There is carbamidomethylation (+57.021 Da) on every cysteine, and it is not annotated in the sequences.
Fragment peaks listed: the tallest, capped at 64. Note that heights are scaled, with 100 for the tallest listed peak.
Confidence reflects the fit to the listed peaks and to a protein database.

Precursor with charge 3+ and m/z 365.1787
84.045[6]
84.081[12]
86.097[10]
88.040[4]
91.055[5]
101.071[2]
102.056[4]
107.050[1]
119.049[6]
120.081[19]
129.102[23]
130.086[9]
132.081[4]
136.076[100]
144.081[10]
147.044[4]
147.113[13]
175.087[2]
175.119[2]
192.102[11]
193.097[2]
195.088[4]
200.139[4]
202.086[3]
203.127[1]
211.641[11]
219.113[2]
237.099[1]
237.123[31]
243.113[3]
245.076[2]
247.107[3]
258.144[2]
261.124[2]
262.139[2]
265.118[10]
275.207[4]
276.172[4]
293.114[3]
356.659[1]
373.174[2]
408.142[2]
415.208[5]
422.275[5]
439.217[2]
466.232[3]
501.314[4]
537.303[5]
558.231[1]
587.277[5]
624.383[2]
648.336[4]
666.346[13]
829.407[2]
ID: YTYEDFKK [firm, 99%]
Modified residues: none
Chemical formula: C52H72N10O16
Monoisotopic mass: 1092.5128 Da
Precursor error: +1.4 ppm
Matched intensity: 74%
Protein match: Receptor-type tyrosine-protein phosphatase eta (PTPRJ, Q12913)
Neutral mass: 1092.514 Da
Order not shown by the fragments: Y1-T2
Fragment assignments:
m/z 84.045: immonium E-H2O
m/z 84.081: immonium K-NH3
m/z 88.040: immonium D
m/z 102.056: immonium E
m/z 120.081: immonium F
m/z 129.102: y1-H2O
m/z 130.086: y1-NH3
m/z 136.076: immonium Y
m/z 147.113: y1
m/z 203.127: y3-NH3++
m/z 211.641: y3++
m/z 237.123: a2
m/z 245.076: int. ED
m/z 247.107: b2-H2O
m/z 265.118: b2
m/z 275.207: y2
m/z 276.172: int. FK
m/z 293.114: int. YE
m/z 408.142: int. YED
m/z 415.208: y6++
m/z 422.275: y3
m/z 537.303: y4
m/z 648.336: y5-H2O
m/z 666.346: y5
m/z 829.407: y6

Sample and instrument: The biological material was derived from Homo sapiens. Sample details: material: peripheral blood mononuclear cell nuclear extract; treatment: none (nuclear proteome); extract: nuclear extract, FASP digest; method: label-free, SAX fractionation; fraction: SAX pH 4. The proteins underwent trypsin digestion. Fragmentation was carried out by HCD.